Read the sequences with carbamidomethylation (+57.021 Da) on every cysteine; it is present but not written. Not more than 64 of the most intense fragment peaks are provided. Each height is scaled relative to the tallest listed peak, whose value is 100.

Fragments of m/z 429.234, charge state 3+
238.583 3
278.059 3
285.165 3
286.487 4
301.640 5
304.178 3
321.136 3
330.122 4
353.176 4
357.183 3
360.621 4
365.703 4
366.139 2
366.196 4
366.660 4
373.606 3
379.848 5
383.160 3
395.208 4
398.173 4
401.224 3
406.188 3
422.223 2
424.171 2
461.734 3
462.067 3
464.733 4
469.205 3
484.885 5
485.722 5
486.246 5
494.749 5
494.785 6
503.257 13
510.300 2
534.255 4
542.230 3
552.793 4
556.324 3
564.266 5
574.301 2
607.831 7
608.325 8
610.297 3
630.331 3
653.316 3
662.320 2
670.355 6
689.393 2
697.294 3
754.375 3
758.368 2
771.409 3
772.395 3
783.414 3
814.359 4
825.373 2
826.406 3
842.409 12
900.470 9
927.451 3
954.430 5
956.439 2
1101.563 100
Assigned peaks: 1101.563 y(9); 503.257 y(4); 842.409 y(7)-NH3; 607.831 y(10)^2+; 494.749 y(8)^2+; 365.703 y(6)^2+; 357.183 y(6)-NH3^2+
Best hit: AILEEARAEQR
Reliability: near certain, 98%
Modifications: none; Chemical formula: C53H92N18O19; Calculated mass: 1284.6786 Da; Matched intensity: 42%; Bond coverage: 5 of 10; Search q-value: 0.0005; Protein: 30S ribosomal protein S1 (CCNA_03702, A0A0H3CCW5); Order not fixed by the main ion series: A6-R7, A8-R11

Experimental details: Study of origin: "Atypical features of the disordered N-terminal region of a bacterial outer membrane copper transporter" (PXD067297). The sample is from Caulobacter vibrioides NA1000. Sample details: strain: NA1000; medium: PYE. Protein cleavage by trypsin. Instrument: timsTOF Pro.